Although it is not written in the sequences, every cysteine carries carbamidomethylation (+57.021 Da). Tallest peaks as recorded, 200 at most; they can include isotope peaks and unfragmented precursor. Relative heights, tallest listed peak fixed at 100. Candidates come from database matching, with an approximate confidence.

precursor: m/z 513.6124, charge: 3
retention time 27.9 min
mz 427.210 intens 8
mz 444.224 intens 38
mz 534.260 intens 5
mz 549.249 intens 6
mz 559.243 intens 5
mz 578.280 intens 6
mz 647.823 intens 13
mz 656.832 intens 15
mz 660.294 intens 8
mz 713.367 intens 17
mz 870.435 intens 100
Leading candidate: ILENAKPLTDPDGR
Certainty: 90%
Modified residues: none
Elemental formula: C66H111N19O23
Mass error: +3.5 ppm
Intensity explained: 92%
Bond coverage: 6 of 13
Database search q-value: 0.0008
Precursor neutral mass: 1537.815 Da
Marked peaks: [(870.435, "y8"), (444.224, "y4"), (713.367, "y13++"), (656.832, "y12++"), (647.823, "y12-H2O++"), (660.294, "y6"), (427.210, "y8-NH3++"), (559.243, "y5")]

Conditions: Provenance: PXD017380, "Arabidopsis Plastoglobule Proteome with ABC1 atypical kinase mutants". The origin of the sample is Arabidopsis thaliana. Conditions of this sample: strain: Col-0; time: 2.5 weeks growth; medium: soil, 16 hour photoperiod. Proteins were cut into peptides with trypsin. For these measurements the instrument was Q Exactive.